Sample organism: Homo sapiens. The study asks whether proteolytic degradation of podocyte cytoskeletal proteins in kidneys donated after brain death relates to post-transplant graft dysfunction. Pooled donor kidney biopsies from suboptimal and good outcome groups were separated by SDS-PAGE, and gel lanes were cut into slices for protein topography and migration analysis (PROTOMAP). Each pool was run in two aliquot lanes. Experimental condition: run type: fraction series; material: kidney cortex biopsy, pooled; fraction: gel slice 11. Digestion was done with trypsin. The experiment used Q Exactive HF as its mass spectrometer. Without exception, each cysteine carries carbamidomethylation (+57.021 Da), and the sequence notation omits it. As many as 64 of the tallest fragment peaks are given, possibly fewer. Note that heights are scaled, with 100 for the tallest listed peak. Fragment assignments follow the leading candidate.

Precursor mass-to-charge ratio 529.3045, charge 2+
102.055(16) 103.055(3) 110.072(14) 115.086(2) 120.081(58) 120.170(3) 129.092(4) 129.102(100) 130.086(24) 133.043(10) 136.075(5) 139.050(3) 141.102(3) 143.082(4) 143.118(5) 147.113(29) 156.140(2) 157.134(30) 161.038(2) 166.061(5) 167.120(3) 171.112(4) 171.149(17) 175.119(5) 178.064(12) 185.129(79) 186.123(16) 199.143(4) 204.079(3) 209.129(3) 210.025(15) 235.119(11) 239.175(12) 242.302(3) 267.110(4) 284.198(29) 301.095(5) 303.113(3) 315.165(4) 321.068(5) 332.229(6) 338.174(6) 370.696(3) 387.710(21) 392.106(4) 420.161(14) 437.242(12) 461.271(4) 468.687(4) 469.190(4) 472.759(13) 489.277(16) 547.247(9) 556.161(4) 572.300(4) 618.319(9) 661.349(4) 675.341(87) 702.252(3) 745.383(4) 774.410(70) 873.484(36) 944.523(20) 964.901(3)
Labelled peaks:
y1	147.113
y4	489.277
y5	618.319
y6	675.341
y6(2+)	338.174
y7	774.410
y7(2+)	387.710
y8	873.484
y8(2+)	437.242
y9	944.523
y9(2+)	472.759
b2	185.129
b3	284.198
y1-H2O	129.102
y1-NH3	130.086
b2-H2O	167.120
a2	157.134
internal AV-CO	143.118
internal AV	171.112
internal VV-CO	171.149
internal VV	199.143
E immonium	102.055
Match: IAVVGEGREK - 0.99
Molecular formula: C45H80N14O15
Bond coverage: 7 of 9
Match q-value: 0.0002
Source protein: WD repeat-containing protein 1 (WDR1, O75083)
Protein's organism: Homo sapiens
Measured neutral mass: 1056.594 Da
Order not fixed by the main ion series: G7-E9